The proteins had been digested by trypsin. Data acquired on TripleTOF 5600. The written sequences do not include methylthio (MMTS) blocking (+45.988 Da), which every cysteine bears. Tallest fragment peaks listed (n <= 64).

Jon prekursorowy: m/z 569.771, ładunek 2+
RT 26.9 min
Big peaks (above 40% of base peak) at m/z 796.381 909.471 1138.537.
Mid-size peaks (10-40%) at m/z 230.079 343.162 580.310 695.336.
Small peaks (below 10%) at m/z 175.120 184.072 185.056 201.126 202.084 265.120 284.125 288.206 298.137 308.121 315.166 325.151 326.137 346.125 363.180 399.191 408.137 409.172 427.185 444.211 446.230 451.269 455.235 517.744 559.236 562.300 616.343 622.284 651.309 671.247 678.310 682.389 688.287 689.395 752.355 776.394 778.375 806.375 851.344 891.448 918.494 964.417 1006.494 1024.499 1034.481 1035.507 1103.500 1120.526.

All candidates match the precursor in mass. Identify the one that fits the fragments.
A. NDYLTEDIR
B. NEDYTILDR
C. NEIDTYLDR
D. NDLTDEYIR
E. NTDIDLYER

Pick D, NDLTDEYIR. Number of matched b and y ions: 8 for A, 3 for B, 3 for C, 16 for D and 7 for E.

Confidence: 0.99
Identified fragments: 175.120 -> y_1, 202.084 -> a_2, 230.079 -> b_2, 288.206 -> y_2, 315.166 -> a_3, 325.151 -> b_3-H2O, 326.137 -> b_3-NH3, 343.162 -> b_3, 346.125 -> int TDE, 408.137 -> int DEY, 427.185 -> b_4-NH3, 444.211 -> b_4, 446.230 -> y_7-H2O(2+), 451.269 -> y_3, 455.235 -> y_7(2+), 559.236 -> b_5, 562.300 -> y_4-H2O, 580.310 -> y_4, 671.247 -> b_6-NH3, 678.310 -> y_5-NH3, 688.287 -> b_6, 695.336 -> y_5, 778.375 -> y_6-H2O, 796.381 -> y_6, 851.344 -> b_7, 891.448 -> y_7-H2O, 909.471 -> y_7, 964.417 -> b_8, 1006.494 -> y_8-H2O, 1024.499 -> y_8, 1138.537 -> parent